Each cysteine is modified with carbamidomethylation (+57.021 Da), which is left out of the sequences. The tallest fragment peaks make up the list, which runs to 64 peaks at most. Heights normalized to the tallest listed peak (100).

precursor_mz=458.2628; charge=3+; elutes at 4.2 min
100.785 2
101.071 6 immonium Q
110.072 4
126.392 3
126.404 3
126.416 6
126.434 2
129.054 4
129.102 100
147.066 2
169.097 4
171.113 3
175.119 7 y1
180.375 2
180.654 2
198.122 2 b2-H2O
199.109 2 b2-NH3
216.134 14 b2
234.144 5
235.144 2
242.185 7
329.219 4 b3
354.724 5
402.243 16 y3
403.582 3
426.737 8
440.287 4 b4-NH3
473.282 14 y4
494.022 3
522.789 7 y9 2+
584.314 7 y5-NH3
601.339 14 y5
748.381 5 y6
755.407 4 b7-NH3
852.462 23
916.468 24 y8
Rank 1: SKLKPAM(+15.99)QAINR - 0.99
PTMs: oxidation on M7; Formula: C58H105N19O17S; Mass error: +0.7 ppm; Protein match: Sulfite reductase [NADPH] subunit beta (SMACR_07163, A0A8S8ZTY8); Protein's organism: Sordaria macrospora; Order not fixed by the main ion series: S1-K2, P5-A6, I10-N11

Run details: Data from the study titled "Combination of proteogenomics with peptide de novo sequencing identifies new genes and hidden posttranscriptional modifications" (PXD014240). The sample analysed here came from Sordaria macrospora. Sample conditions: strain: R19027 (wild type); genotype: wild type; genome: PRJNA391581; material: mycelium; time: 7 days; medium: BMM liquid medium; method: trypsin digestion, pH 8. Digestion of the proteins employed trypsin.